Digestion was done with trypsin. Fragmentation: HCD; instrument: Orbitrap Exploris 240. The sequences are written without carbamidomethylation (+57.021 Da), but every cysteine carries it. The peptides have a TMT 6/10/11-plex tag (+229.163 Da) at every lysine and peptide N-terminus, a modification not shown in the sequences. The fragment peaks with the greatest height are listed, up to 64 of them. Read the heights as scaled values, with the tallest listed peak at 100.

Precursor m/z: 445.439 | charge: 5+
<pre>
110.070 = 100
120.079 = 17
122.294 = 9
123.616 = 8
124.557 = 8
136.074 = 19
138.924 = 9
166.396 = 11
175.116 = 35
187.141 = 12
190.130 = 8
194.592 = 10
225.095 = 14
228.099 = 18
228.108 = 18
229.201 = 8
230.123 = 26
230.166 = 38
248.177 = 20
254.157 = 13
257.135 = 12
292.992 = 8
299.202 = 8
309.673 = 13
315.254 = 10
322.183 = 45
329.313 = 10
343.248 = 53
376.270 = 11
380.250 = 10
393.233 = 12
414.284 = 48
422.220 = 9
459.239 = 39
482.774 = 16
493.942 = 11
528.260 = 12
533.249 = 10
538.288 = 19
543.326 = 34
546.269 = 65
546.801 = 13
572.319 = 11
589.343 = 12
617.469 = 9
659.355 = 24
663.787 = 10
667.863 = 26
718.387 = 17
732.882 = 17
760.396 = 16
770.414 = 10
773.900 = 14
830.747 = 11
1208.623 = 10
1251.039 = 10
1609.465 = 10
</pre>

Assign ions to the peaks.
y1: 175.116
y2: 322.183
y3: 459.239
y3++: 230.123
y4: 546.269
y5: 659.355
y6: 760.396
b1: 343.248
b2: 414.284
b3: 543.326
b6++: 482.774
b7++: 546.801
b9++: 667.863
y4-H2O: 528.260
b7-NH3++: 538.288
b11-H2O++: 773.900
a1: 315.254
internal SH: 225.095
internal QHR: 422.220
imm(H): 110.070
imm(F): 120.079
whole tag: 230.166

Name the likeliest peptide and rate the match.
LAEQHRQIEETLSHFR [good]